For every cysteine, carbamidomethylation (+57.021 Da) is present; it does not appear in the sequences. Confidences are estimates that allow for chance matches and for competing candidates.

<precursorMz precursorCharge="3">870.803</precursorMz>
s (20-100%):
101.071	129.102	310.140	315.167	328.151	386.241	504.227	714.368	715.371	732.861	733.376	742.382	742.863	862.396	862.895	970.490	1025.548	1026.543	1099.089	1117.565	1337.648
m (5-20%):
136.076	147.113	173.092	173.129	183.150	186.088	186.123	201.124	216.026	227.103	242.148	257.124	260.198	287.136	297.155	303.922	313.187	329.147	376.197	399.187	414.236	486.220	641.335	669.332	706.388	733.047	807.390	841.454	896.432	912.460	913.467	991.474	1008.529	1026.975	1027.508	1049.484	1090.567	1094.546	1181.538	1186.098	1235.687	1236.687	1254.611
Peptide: ISNVPAISNKLEHLYLNNNSIEK (prob. 60%); else other (prob. 40%)
Observed mass: 2609.387 Da
Assigned peaks: [(147.113, "y1"), (1094.546, "y9"), (1099.089, "y19²⁺"), (201.124, "b2"), (315.167, "b3"), (414.236, "b4"), (129.102, "y1-H2O"), (1090.567, "y19-NH3²⁺"), (297.155, "b3-H2O"), (173.129, "a2"), (386.241, "a4"), (136.076, "imm Y")]

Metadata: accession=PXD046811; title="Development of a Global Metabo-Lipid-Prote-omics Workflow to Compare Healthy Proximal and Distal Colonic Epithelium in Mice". The analysed material came from Mus musculus. Proteolysis: trypsin. The mass spectrometer used was Q Exactive HF-X, with HCD as the fragmentation method.